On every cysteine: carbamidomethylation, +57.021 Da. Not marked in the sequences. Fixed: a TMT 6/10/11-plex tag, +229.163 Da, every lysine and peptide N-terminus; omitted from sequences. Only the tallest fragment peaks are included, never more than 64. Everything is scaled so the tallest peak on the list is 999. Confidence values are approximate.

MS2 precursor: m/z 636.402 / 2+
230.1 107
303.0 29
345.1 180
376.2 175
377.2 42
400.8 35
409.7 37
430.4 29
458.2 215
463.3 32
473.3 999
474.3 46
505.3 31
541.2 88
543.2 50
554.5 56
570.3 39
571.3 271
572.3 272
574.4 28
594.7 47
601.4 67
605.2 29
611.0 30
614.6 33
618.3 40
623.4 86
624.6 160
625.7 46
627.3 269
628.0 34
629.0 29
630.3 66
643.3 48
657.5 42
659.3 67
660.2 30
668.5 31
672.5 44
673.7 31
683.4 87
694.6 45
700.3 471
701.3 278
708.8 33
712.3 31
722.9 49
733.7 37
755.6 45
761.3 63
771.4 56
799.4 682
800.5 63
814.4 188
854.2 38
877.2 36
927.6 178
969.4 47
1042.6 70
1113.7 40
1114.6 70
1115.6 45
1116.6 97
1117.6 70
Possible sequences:
#1 DLLEVPK, 0.99
Modifications: only the fixed ones
Chemical formula: C53[13C]8H104N10[15N]2O16
Theoretical neutral mass: 1270.7902 Da
Explained intensity: 66%
Protein match: Leiomodin-1 (LMOD1, P29536)
Protein positions: 494-500
Neutral mass: 1270.789 Da
Interpreted peaks: b1 (345.1), y1 (376.2), y1 M+1 (377.2), b2 (458.2), y2 (473.3), y2 M+1 (474.3), a3 (543.2), b3 (571.3), y3 (572.3), prec-H2O++ (627.3), y4-H2O (683.4), b4 (700.3), y4 (701.3), a5 (771.4), b5 (799.4), b5 M+1 (800.5), y5 (814.4), y6 (927.6)

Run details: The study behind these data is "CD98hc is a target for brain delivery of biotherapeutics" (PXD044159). Taxonomy: Homo sapiens. Digestion: trypsin. Fragmentation: CID; instrument: Orbitrap Fusion. Low-resolution MS/MS; allow 0.5 m/z on fragment masses.